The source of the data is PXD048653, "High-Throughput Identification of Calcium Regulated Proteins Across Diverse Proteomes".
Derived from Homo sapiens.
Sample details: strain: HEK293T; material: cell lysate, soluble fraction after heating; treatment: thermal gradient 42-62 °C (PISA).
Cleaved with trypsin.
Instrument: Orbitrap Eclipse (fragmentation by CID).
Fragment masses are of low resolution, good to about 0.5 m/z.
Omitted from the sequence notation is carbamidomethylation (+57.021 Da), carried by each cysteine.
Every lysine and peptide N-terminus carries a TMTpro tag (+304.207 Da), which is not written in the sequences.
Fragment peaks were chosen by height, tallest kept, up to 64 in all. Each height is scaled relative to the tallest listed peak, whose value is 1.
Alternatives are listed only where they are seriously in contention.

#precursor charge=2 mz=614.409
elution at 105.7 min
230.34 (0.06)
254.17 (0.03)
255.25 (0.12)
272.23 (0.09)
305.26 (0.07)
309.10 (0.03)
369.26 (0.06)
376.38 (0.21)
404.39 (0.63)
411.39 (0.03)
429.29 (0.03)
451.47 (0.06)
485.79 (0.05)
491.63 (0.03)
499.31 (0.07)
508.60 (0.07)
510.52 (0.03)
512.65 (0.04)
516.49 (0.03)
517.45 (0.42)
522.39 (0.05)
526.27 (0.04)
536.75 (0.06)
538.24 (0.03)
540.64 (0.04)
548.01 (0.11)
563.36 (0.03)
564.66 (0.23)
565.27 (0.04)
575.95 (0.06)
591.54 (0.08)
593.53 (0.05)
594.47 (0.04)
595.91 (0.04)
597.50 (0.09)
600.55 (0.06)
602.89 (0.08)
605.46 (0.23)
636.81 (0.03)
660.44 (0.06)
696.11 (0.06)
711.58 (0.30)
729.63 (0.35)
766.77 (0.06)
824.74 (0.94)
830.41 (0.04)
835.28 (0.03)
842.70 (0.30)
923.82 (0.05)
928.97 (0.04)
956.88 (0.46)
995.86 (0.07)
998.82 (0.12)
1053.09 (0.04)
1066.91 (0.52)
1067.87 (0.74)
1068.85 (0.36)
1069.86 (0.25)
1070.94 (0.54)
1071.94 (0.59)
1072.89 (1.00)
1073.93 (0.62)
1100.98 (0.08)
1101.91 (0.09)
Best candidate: VLVLLNPR, probable
Modifications: only the fixed ones
Molecular formula: C51[13C]7H103N13[15N]2O13
Intensity explained: 37%
Cleavages seen: 5 of 7
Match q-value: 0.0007
Residues whose order the peaks leave open: V3-L4, P7-R8
Ion assignments:
230.34 (0.06) n/a
254.17 (0.03) y2-H2O+
255.25 (0.12) y2-NH3+
272.23 (0.09) y2+
305.26 (0.07) n/a
309.10 (0.03) n/a
369.26 (0.06) y3-NH3+
376.38 (0.21) a1+
404.39 (0.63) b1+
411.39 (0.03) n/a
429.29 (0.03) n/a
451.47 (0.06) n/a
485.79 (0.05) n/a
491.63 (0.03) n/a
499.31 (0.07) n/a
508.60 (0.07) n/a
510.52 (0.03) n/a
512.65 (0.04) n/a
516.49 (0.03) n/a
517.45 (0.42) b2+
522.39 (0.05) n/a
526.27 (0.04) n/a
536.75 (0.06) n/a
538.24 (0.03) n/a
540.64 (0.04) n/a
548.01 (0.11) n/a
563.36 (0.03) n/a
564.66 (0.23) n/a
565.27 (0.04) n/a
575.95 (0.06) n/a
591.54 (0.08) n/a
593.53 (0.05) n/a
594.47 (0.04) n/a
595.91 (0.04) n/a
597.50 (0.09) n/a
600.55 (0.06) n/a
602.89 (0.08) n/a
605.46 (0.23) prec-H2O++
636.81 (0.03) n/a
660.44 (0.06) n/a
696.11 (0.06) n/a
711.58 (0.30) y6+
729.63 (0.35) b4+
766.77 (0.06) n/a
824.74 (0.94) y7+ or b5-H2O+
830.41 (0.04) n/a
835.28 (0.03) n/a
842.70 (0.30) b5+
923.82 (0.05) n/a
928.97 (0.04) n/a
956.88 (0.46) b6+
995.86 (0.07) n/a
998.82 (0.12) n/a
1053.09 (0.04) n/a
1066.91 (0.52) n/a
1067.87 (0.74) n/a
1068.85 (0.36) n/a
1069.86 (0.25) n/a
1070.94 (0.54) n/a
1071.94 (0.59) n/a
1072.89 (1.00) n/a
1073.93 (0.62) n/a
1100.98 (0.08) n/a
1101.91 (0.09) n/a